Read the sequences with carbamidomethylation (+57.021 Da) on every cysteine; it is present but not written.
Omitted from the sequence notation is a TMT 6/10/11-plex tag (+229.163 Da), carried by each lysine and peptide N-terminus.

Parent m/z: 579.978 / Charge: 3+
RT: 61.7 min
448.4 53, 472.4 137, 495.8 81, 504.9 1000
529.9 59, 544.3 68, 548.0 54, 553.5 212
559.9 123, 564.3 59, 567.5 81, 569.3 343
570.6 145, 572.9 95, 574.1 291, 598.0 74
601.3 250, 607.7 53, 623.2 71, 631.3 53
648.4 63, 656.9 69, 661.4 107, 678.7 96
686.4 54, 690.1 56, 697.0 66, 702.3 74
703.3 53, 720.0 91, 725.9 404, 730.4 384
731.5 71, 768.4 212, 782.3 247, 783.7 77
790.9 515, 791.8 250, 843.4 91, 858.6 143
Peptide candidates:
1. ELEELSLEAQGIR with a sodium ion in place of a proton (+21.982 Da) (unlocalised) (90%)
Protein match: Eukaryotic translation initiation factor 5B (Eif5b, Q05D44); Taxon: Mus musculus; Measured neutral mass: 1736.912 Da
What each peak is: 504.9: y9(2+), 725.9: b11(2+), 730.4: b4, 569.3: y10(2+), 574.1: p-H2O(3+), 601.3: b3, 782.3: b12(2+), 472.4: b2, 843.4: b5, 598.0: b8(2+), 731.5: b4+i, 544.3: y5, 448.4: y8(2+)

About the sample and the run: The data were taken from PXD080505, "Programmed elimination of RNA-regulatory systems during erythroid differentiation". Organisms in this study: Homo sapiens and Mus musculus. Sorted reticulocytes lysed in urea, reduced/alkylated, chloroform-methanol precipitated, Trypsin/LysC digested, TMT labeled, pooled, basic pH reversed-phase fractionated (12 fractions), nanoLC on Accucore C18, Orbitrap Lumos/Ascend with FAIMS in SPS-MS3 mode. Sample details: material: sorted blood reticulocytes; method: TMT multiplexed, SPS-MS3 with FAIMS; fraction: BPRP fraction 07. The protease used was trypsin. Fragment ions were generated by CID. Expect fragment mass errors of up to 0.5 m/z.